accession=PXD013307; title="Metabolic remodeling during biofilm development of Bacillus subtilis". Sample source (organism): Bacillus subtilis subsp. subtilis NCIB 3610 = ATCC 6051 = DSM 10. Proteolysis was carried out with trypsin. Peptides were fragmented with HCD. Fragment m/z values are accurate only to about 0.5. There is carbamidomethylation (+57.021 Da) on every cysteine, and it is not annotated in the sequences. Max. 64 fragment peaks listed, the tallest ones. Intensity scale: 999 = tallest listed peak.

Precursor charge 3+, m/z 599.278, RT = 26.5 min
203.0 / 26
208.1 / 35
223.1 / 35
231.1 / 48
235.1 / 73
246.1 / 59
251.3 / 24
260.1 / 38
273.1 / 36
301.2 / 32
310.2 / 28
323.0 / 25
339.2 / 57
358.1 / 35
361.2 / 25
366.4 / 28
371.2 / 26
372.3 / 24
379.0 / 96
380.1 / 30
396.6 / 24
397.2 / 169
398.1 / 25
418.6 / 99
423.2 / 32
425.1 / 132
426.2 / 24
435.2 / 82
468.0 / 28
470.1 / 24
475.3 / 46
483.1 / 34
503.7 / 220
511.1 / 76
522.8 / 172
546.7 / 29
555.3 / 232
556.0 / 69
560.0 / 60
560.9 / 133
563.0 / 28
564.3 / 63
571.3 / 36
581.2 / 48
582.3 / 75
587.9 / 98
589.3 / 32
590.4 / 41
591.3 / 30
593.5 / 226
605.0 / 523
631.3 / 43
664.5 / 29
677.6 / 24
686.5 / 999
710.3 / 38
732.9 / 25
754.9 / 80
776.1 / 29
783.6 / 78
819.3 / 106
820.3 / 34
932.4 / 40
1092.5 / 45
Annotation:
435.2	y3+
418.6	y7++
475.3	y8++
555.3	y9++
605.0	y10++
686.5	y11++
754.9	y12++
503.7	y12+++
783.6	y13++
522.8	y13+++
560.9	y14+++
231.1	b2+
425.1	b4+
203.0	a2+
260.1	a3+
397.2	a4+
819.3	y7-NH3+ or a7+
593.5	prec-H2O+++
426.2	b4+ isotope
Suggested sequence: DDGHYVCISTGRPYR
Assignment confidence: very high
PTMs: only the fixed ones | Bond coverage: 9 of 14 | Protein's organism: Bacillus subtilis